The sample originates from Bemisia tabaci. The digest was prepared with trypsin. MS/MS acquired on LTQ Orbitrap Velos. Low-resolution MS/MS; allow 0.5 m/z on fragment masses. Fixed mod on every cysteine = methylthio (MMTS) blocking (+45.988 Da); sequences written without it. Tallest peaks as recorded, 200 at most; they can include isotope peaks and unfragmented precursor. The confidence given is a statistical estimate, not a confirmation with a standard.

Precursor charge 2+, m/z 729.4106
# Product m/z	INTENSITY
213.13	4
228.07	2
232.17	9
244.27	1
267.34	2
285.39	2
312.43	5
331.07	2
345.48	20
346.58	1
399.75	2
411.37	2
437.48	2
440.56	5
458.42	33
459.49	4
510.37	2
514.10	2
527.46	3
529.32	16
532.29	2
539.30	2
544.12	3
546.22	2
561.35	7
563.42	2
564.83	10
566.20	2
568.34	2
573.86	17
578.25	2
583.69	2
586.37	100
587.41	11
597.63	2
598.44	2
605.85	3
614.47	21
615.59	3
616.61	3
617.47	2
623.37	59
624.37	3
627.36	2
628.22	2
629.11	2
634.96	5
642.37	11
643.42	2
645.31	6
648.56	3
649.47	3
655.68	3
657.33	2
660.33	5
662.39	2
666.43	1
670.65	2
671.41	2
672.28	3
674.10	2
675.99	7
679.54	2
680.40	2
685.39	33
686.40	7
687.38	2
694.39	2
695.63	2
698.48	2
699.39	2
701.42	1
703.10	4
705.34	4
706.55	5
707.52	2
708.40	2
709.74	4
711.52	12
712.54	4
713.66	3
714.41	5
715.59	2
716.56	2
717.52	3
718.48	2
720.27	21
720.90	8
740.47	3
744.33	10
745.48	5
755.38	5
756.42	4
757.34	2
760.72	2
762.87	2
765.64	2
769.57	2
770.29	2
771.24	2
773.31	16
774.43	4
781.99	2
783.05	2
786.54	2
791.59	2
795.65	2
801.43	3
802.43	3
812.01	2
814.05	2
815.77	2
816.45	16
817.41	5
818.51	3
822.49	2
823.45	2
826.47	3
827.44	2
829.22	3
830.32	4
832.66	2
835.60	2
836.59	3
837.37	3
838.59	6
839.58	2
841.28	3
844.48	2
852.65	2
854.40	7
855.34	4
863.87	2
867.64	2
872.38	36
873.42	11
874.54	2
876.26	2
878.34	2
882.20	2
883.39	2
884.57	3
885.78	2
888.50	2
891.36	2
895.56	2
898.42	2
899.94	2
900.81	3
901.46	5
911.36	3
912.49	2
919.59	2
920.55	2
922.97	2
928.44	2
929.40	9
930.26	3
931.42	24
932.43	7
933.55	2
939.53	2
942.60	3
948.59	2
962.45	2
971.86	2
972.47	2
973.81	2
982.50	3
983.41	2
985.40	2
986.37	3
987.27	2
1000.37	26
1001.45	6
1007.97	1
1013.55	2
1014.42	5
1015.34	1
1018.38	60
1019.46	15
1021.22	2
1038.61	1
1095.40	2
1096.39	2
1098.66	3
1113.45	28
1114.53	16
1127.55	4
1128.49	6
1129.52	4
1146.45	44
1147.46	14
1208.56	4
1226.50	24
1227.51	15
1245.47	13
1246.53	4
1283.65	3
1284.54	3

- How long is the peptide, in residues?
  Number of residues: 14.

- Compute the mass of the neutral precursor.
  Mass (neutral) 1456.807 Da, computed as (m/z − 1.00728) × 2.

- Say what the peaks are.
    586.37 y6
  1018.38 y10
  623.37 y12++
  1146.45 y11
  872.38 b8
  685.39 y7
  458.42 y4
  1113.45 b11
  1000.37 b10
  931.42 y9
  1226.50 b12
  720.27 prec-H2O++
  614.47 y12-H2O++ or a6
  573.86 y11++
  816.45 y8
  529.32 y5
  1114.53 b11 13C
  773.31 b7
  1019.46 y10 13C
  1227.51 b12 13C
  1147.46 y11 13C
  1245.47 y12
  642.37 b6
  587.41 y6 13C
  873.42 b8 13C
  564.83 y11-H2O++
  929.40 b9
  232.17 y2
  932.43 y9 13C
  854.40 b8-H2O
  686.40 y7 13C
  1128.49 y11-H2O
  755.38 b7-H2O
  817.41 y8 13C
  1246.53 y12 13C
  459.49 y4 13C
  774.43 b7 13C
  213.13 b2
  1208.56 b12-H2O
  930.26 b9 13C
  982.50 b10-H2O
  911.36 b9-H2O
  1283.65 b13
  643.42 b6 13C
  912.49 b9-H2O 13C

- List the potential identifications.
    VLVQSDMVGAIIGR [confident, 99%]

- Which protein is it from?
  RRM domain-containing protein (BEMITA_LOCUS613, A0A9P0C4Z7), residues 193 to 206; the same sequence is also encoded elsewhere (other genes: 1).

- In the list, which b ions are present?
  b2, b6, b7, b8, b9, b10, b11, b12 and b13.

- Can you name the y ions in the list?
  y2, y4, y5, y6, y7, y8, y9, y10, y11 and y12.